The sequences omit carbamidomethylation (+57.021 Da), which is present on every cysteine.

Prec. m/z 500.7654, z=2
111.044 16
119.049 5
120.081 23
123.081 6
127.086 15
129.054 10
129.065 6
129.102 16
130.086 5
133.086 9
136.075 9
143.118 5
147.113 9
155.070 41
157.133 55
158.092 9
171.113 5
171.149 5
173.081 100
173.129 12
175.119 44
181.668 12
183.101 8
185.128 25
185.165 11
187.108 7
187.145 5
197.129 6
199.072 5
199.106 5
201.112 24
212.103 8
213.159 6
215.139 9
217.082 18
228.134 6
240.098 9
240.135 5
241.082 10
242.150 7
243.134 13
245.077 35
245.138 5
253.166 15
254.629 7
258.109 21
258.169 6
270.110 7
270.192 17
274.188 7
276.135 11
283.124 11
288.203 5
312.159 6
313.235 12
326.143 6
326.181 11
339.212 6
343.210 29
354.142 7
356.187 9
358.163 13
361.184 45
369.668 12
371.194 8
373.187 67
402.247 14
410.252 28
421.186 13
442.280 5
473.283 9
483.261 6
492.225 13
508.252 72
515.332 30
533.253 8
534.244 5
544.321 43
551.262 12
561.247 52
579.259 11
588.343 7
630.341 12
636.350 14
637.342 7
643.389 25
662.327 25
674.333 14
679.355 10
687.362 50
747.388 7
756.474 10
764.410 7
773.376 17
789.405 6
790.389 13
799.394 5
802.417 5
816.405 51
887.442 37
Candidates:
1. IAEGMGVPAR [very high, 99%]
Mods: none
Error: -0.9 ppm
Explained intensity: 22%
Protein: Putative acetolactate synthase large subunit IlvX (ilvX, O53554)
Taxon: Mycobacterium tuberculosis
Fragment ions: 175.119 y1+, 343.210 y3+, 442.280 y4+, 630.341 y6+, 687.362 y7+, 816.405 y8+, 887.442 y9+, 185.128 b2+, 371.194 b4+, 158.092 y1-NH3+, 326.181 y3-NH3+, 157.133 a2+, 240.098 int AEG-H2O, 258.109 int AEG

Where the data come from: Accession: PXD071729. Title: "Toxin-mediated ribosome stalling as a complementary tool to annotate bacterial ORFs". The analysed material came from Mycobacterium tuberculosis H37Rv. The proteins underwent trypsin digestion. The spectra were recorded on Orbitrap Eclipse.